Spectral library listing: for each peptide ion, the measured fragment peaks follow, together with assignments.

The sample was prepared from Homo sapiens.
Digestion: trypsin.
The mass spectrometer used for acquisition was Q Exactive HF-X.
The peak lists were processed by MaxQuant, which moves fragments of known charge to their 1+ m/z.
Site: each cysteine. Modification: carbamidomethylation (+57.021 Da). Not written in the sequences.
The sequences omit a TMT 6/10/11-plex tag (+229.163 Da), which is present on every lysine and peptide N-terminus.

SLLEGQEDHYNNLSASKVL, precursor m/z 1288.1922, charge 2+
110.071/0.05 immonium H
173.150/0.09
175.156/0.04
176.160/0.04
186.153/0.06
188.160/0.05
230.171/1.00 cleaved tag
289.208/0.10 a1+
313.244/0.04
317.203/0.47 b1+
402.292/0.20 a2+
412.276/0.05 b2-H2O+
430.287/0.61 b2+
515.376/0.12 a3+
543.371/0.49 b3+
588.429/0.16 y3+
603.367/0.04 int(SASK)
644.419/0.11 a4+
672.414/0.51 b4+
675.461/0.27 y4+
702.436/0.04
729.436/0.14 b5+
746.459/0.05
746.500/0.15 y5+
829.499/0.12 a6+
833.531/0.32 y6+
857.494/0.19 b6+
946.615/0.11 y7+
958.542/0.05 a7+
986.538/0.15 b7+
1003.562/0.04
1043.612/0.04
1060.658/0.12 y8+
1083.552/0.06 b8-H2O+
1101.564/0.63 b8+
1107.603/0.04
1157.682/0.04 y9-NH3+
1174.701/0.20 y9+
1211.632/0.06
1238.622/0.27 b9+
1244.658/0.04
1337.764/0.16 y10+
1373.691/0.06 a10+
1401.688/0.09 b10+
1474.822/0.23 y11+
1515.730/0.09 b11+
1589.851/0.06 y12+
1612.751/0.04 b12-NH3+
1629.772/0.14 b12+
1742.853/0.06 b13+
1811.877/0.04 b14-H2O+
1903.971/0.09 y15+
2300.210/0.05
2317.220/0.12 a17+
2327.203/0.11 b17-H2O+
2345.218/0.19 b17+
2416.292/0.06 a18+
2419.254/0.17
2427.264/0.04 b18-NH3+
2444.280/0.08 b18+
2462.298/0.04
2540.348/0.05
2558.362/0.27
2575.374/0.60 precursor+
How sure: 0.99

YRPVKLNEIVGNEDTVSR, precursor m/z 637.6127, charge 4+
102.055/0.04 immonium E
110.072/0.05
112.087/0.03 immonium R-NH3
136.076/0.03 immonium Y
158.093/0.03 y1-NH3+
173.150/0.03
175.119/0.13 y1+
214.159/0.03
230.171/0.26 cleaved tag
245.125/0.04 y2-NH3+
262.152/0.06 y2+
317.203/0.03
361.220/0.04 y3+
376.277/0.03
462.268/0.20 y4+
545.315/0.09
549.336/0.03 b2+
577.296/0.09 y5+
706.339/0.04 y6+
820.382/0.03 y7+
860.379/0.03 y8-NH3+
877.405/0.21 y8+
973.560/0.02
976.473/0.11 y9+
1085.691/0.09 b5-NH3+
1130.685/0.07
1198.776/0.04 b6-NH3+
1274.215/0.05 precursor++
1276.777/0.03
1303.767/0.09
1312.822/0.06 b7-NH3+
1329.845/0.12 b7+
1349.824/0.04
1367.833/0.04
1388.861/0.03
1413.864/0.05
1416.858/0.03
1430.892/0.72 a8+
1441.863/0.13 b8-NH3+
1458.888/1.00 b8+
1513.750/0.03
1513.906/0.03
1543.977/0.22 a9+
1571.975/0.30 b9+
1642.792/0.02
1643.047/0.04 a10+
1669.019/0.05
1671.043/0.12 b10+
1721.996/0.06
1728.062/0.10 b11+
1737.005/0.19
1755.018/0.20
1779.106/0.02
1797.114/0.04
1842.103/0.03 b12+
1843.104/0.08
1879.121/0.07
1894.131/0.25
1912.143/0.45
2069.149/0.03 b14-NH3+
2086.176/0.12 b14+
2374.301/0.03
2392.324/0.10
2530.411/0.08
How sure: 0.99